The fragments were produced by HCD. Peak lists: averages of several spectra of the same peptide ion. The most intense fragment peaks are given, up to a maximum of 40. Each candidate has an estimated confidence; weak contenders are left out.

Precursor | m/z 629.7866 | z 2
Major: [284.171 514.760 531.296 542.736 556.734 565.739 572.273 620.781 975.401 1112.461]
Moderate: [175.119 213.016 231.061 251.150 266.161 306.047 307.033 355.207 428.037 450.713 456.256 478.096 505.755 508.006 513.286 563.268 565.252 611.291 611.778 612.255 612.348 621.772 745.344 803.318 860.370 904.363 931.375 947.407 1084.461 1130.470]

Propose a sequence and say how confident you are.
DDASREETAHK
Reliability: high

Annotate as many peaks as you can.
b2+ at 231.061, y2-H2O+ at 266.161, y2+ at 284.171, y3+ at 355.207, y4+ at 456.256, y9-H2O++ at 505.755, y9++ at 514.760, b10++ at 556.734, y10-H2O++ at 563.268, y10++ at 572.273, p-H2O++ at 620.781, b7+ at 803.318, b8+ at 904.363, a9+ at 947.407, b9+ at 975.401, a10+ at 1084.461, b10+ at 1112.461

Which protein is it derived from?
Putative cation transport regulator ChaB (chaB, P0AE63), residues 44 to 54.

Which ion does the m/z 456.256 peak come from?
m/z 456.256 = y4+; the last 4 residues (TAHK), charge 1+.

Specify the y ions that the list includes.
y2, y3, y4, y9 and y10.